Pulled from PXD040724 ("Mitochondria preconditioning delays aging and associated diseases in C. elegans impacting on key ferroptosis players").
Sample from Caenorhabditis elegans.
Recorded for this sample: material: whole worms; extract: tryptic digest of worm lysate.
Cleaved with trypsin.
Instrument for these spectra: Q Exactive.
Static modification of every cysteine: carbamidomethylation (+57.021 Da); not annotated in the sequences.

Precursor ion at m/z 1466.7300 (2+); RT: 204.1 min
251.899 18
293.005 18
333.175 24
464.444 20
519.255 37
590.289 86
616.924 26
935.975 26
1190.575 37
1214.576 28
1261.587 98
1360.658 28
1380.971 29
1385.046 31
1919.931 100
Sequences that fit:
- ILGWGVDNGTPYWLVANSWNVAWGEK	0.90
Modifications: none | Chemical formula: C139H194N34O37 | Calculated monoisotopic mass: 2931.4344 Da | Precursor mass error: +3.8 ppm | Bond coverage: 6 of 25 | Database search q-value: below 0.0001 | Source protein: Cathepsin B-like cysteine proteinase 5 (cpr-5, P43509) | Residues: 290-315 | Order taken from the database: I1-T10, P11-L14, A16-V21, G24-K26
Interpreted peaks: 333.18: y3; 519.26: y4; 590.29: y5; 1261.59: y11; 1360.66: y12; 1919.93: y16